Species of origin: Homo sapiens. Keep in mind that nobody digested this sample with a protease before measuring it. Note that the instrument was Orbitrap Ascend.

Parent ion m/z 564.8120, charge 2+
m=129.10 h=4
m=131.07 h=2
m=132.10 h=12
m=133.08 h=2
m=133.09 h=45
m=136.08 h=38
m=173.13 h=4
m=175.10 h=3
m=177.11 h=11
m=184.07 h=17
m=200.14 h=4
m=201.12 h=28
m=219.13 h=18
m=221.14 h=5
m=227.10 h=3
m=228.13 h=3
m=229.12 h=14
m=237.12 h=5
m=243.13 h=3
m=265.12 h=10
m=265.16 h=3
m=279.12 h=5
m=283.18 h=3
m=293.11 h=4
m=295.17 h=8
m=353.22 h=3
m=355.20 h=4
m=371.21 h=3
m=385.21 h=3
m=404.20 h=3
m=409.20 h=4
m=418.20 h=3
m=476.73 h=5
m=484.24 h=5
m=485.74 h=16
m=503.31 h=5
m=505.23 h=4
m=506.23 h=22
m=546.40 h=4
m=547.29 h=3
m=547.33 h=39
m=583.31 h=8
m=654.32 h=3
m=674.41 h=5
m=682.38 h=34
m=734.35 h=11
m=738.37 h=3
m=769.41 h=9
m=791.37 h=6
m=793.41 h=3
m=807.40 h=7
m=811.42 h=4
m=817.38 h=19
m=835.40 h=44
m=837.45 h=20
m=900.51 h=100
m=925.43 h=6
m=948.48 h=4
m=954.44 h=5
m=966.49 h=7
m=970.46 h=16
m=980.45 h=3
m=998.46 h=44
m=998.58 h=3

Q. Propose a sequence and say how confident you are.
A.
1. VEPEKEVVSL: confident

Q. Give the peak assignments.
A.
mz,ion
132.10,y1
201.12,a2
219.13,y2
229.12,b2
355.20,internal-PEK
484.24,internal-EPEK
583.31,b5
674.41,y6
682.38,internal-PEKEVV
793.41,b7-18
811.42,b7
900.51,y8
Likely interfering peptide: YEVRGETYL [z=2] - b2 293.11, y2 295.17, b6 734.35, b7 835.40, y7 837.45, y8 966.49, b8 998.46